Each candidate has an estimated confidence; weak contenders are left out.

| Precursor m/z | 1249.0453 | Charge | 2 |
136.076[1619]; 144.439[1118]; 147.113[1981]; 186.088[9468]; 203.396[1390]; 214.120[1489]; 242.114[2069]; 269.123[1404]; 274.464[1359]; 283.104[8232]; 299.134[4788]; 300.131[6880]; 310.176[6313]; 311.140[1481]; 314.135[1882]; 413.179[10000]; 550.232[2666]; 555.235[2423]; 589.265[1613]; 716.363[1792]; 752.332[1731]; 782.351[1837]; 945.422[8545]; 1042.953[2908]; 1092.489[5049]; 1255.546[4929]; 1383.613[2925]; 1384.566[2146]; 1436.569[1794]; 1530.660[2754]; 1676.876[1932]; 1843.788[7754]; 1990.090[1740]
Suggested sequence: (ac)-AGQNPGSPTDFQYFYEDEVYK, 99%
Modifications: acetylation on the N-terminus | Elemental formula: C114H153N25O39 | Bonds covered: 11 of 20 | Observed mass: 2496.076 Da
What each peak is: imm Y 136.076; y1 147.113; internal GQ 186.088; internal PGS 242.114; internal NPG 269.123; b3 299.134; internal GQN 300.131; y2 310.176; internal YF 311.140; internal PTD 314.135; b4 413.179; b6-NH3 550.232; internal PTDFQ 589.265; y6 782.351; y7 945.422; y17 2+ 1042.953; y8 1092.489; y9 1255.546; y10 1383.613; y11 1530.660; y14 1843.788

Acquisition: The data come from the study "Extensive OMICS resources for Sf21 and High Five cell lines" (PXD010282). The study covers Spodoptera frugiperda and Trichoplusia ni. Sample details: strain: High Five; material: cells; extract: tryptic peptides, high pH reversed-phase prefractionated; method: MaxQuant Andromeda peak list, HCD FTMS. Proteins were cut into peptides with trypsin. These are deconvoluted peaks, so an ion of higher charge, the precursor included, can appear at its 1+ m/z.